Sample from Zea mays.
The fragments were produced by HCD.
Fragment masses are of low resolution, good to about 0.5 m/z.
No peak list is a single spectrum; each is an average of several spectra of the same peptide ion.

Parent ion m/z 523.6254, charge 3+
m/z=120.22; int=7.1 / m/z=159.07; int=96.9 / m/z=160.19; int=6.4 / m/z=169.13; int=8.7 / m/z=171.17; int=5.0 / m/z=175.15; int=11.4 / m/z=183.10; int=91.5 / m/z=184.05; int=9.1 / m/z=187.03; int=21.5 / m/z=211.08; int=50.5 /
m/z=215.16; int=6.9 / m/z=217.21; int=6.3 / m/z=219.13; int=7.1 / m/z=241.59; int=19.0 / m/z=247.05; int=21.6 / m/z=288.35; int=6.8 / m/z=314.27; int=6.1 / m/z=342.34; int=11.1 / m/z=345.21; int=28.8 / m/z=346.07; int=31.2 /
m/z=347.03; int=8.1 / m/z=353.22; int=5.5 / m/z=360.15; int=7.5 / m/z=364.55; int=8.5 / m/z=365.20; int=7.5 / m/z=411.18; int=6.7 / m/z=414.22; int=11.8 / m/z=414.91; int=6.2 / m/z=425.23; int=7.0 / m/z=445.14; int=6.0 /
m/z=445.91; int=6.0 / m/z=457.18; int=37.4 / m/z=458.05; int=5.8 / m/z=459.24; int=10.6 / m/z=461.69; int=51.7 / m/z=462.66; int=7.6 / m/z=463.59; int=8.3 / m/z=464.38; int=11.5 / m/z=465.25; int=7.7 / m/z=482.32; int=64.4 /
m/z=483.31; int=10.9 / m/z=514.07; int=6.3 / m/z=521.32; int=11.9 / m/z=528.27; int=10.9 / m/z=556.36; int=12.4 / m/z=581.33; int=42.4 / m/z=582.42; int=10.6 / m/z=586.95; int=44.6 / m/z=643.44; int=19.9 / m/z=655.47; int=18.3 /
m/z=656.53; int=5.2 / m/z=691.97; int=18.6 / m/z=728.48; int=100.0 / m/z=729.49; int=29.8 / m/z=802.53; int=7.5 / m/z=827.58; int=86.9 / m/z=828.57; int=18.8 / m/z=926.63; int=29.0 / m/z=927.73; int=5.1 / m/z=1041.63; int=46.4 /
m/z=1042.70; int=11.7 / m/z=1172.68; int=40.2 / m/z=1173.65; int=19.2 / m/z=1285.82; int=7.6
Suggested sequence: SVPLMDVVFVHGLR (99%)
Molecular formula: C72H117N19O18S
Calculated mass: 1567.8545 Da
Residues the ladder does not order: S1-V2
Explained peaks:
Imm-F	120.22
a2	159.07
b2-H2O	169.13
y1	175.15
b2	187.03
y2	288.35
y3	345.21
y7^2	414.22
y12^3	461.69
y8^2	463.59
y4	482.32
y4 iso1	483.31
y9^2	521.32
b5	528.27
y5	581.33
y5 iso1	582.42
y10^2	586.95
b6 or y11^2	643.44
y12^2	691.97
y6	728.48
y6 iso1	729.49
y7	827.58
y7 iso1	828.57
y8	926.63
y8 iso1	927.73
y9	1041.63
y9 iso1	1042.70
y10	1172.68
y10 iso1	1173.65
y11	1285.82